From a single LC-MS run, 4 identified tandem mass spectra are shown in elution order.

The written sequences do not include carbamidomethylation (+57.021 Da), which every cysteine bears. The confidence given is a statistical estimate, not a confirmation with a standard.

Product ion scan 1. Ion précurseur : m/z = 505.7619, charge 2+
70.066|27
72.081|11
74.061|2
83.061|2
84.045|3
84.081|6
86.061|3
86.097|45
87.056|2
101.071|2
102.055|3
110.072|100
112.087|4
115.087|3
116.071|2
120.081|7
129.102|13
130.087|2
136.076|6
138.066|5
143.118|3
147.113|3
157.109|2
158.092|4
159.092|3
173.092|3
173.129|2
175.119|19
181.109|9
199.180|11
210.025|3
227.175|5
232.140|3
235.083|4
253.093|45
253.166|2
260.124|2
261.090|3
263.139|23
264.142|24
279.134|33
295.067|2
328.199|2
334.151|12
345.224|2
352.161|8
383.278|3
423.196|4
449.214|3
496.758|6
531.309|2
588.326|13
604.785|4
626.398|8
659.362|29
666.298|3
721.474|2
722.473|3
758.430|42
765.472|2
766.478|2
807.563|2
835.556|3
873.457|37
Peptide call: HDVAGWLGR (0.99)
Theoretical neutral mass: 1009.5094 Da | From protein: ATP-dependent 6-phosphofructokinase, liver type (PFKL, P17858)
Fragment matches: 72.081 is Imm-V, 86.097 is Imm-L/I, 110.072 is Imm-H, 112.087 is Imm-R-NH3, 157.109 is y1-H2O, 158.092 is y1-NH3, 159.092 is Imm-W, 175.119 is y1, 232.140 is y2, 235.083 is b2-H2O, 253.093 is b2, 328.199 is y3-NH3, 334.151 is b3-H2O, 345.224 is y3, 352.161 is b3, 423.196 is b4, 496.758 is p-H2O++, 588.326 is y5, 659.362 is y6, 666.298 is b6, 758.430 is y7, 873.457 is y8

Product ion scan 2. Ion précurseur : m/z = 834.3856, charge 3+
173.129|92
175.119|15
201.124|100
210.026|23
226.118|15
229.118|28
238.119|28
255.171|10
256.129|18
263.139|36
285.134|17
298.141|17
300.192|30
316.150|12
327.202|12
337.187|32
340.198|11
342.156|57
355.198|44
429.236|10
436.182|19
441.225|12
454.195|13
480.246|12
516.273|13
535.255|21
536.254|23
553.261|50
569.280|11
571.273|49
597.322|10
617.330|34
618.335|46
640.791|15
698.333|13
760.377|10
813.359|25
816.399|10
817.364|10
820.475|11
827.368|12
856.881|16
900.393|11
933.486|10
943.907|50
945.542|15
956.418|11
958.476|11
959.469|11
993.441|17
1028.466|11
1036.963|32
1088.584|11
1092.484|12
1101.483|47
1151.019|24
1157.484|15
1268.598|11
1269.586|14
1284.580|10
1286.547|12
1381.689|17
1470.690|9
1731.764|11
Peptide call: SLVESVSSSPNKESNEEEQVWH (0.99)
Theoretical neutral mass: 2500.1354 Da | From protein: Inorganic pyrophosphatase 2, mitochondrial (PPA2, Q9H2U2)
Fragment matches: 173.129 is a2, 201.124 is b2, 229.118 is VE internal, 298.141 is VES-H2O internal, 300.192 is b3, 316.150 is VES internal, 340.198 is PNK internal, 342.156 is y2, 429.236 is b4, 441.225 is y3, 516.273 is b5, 569.280 is y4, 597.322 is b6-H2O, 698.333 is y5, 813.359 is y13++, 827.368 is y6, 856.881 is y14++, 900.393 is y15++, 943.907 is y16++, 956.418 is y7, 993.441 is y17++, 1036.963 is y18++, 1092.484 is y19-H2O++, 1101.483 is y19++, 1151.019 is y20++, 1157.484 is y9, 1286.547 is y10

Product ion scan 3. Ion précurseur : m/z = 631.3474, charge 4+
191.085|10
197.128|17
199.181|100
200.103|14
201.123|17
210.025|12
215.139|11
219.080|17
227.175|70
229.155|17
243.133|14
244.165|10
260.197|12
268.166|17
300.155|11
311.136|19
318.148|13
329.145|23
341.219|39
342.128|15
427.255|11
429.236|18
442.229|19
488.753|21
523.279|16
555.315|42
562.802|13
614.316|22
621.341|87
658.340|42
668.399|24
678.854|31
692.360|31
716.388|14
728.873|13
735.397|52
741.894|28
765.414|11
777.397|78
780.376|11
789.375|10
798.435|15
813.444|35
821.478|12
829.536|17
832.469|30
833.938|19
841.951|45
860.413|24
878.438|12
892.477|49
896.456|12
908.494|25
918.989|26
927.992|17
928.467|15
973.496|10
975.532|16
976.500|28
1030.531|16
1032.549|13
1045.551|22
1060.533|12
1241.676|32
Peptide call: LLEAQIATGGVIDPVHSHRVPVDV (0.99)
Theoretical neutral mass: 2521.3653 Da
Fragment matches: 197.128 is PV internal, 199.181 is a2, 200.103 is AQ internal, 215.139 is LE-CO internal, 227.175 is b2, 243.133 is LE internal, 311.136 is EAQ-H2O internal, 329.145 is EAQ internal, 427.255 is b4, 429.236 is y4, 442.229 is LEAQ internal, 523.279 is y9++, 555.315 is b5, 621.341 is y11++, 668.399 is b6, 678.854 is y12++, 735.397 is y13++, 813.444 is y15++, 841.951 is y16++, 892.477 is y17++, 908.494 is y8, 918.989 is y18-H2O++, 927.992 is y18++, 975.532 is y19-H2O++, 1045.551 is y9, 1241.676 is y11

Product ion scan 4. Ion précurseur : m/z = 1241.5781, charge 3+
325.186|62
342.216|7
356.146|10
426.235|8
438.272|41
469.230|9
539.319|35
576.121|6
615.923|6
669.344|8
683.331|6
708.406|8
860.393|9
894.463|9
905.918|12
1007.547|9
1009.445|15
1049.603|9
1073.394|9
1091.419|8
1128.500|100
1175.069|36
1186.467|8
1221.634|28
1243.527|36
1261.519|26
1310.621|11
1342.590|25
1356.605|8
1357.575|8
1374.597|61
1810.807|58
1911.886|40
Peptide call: EAM(ox)QQADDWLGIPQVITPEEIVDPNVDEHSVMT (0.90)
Theoretical neutral mass: 3721.7128 Da | From protein: Filamin-A (FLNA, P21333)
Fragment matches: 325.186 is PQV internal, 356.146 is PEE internal, 438.272 is IPQV internal, 469.230 is PEEI internal, 539.319 is PQVIT internal, 683.331 is PEEIVD internal, 905.918 is y16++, 1073.394 is b9-H2O, 1091.419 is b9, 1128.500 is y10, 1175.069 is y21++, 1186.467 is b10-H2O, 1243.527 is y11, 1261.519 is b11, 1342.590 is y12, 1356.605 is b12-H2O, 1357.575 is b12-NH3, 1374.597 is b12, 1810.807 is y16, 1911.886 is y17

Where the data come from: organism=Homo sapiens. The sample: material: lung tissue; clinical group: lung adenocarcinoma tumor; method: nanoLC-MS/MS, Q Exactive Plus, data-dependent, label-free. The method of fragmentation was HCD.